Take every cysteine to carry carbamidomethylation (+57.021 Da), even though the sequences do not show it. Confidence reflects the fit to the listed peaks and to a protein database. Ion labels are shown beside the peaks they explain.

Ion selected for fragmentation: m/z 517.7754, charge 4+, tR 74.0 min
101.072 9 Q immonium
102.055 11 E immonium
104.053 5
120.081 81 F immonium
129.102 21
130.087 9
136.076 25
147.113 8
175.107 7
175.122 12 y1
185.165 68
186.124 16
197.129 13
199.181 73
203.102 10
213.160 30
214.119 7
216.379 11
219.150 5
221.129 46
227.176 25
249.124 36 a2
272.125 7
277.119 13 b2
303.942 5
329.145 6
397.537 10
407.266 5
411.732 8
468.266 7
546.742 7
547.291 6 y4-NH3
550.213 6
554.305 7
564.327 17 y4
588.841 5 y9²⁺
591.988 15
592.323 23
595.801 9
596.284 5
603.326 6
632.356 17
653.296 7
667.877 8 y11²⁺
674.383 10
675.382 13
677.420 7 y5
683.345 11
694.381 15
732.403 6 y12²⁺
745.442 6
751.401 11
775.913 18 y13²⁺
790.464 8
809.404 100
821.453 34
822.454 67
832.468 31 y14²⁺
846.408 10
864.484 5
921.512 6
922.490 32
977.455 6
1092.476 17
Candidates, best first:
1. FEQLSESAKEELINFKR	0.99
Monoisotopic mass: 2067.0637 Da
Precursor error: +4.3 ppm
Bond coverage: 9 of 16
Taxon: Mus musculus
Residues whose order the peaks leave open: F1-E2, S7-A8, K9-L12, N14-K16
Likely interfering peptide: TFNVDMYEEIHR (3+), giving y4 554.31, y5 683.35, y6 846.41, y7 977.46, y8 1092.48

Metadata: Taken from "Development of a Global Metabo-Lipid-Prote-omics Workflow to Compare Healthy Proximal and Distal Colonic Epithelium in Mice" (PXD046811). Origin (species): Mus musculus. Sample details: genotype: wild type; health: healthy. Digest: trypsin. Spectra were acquired by HCD fragmentation; the instrument was Q Exactive HF-X.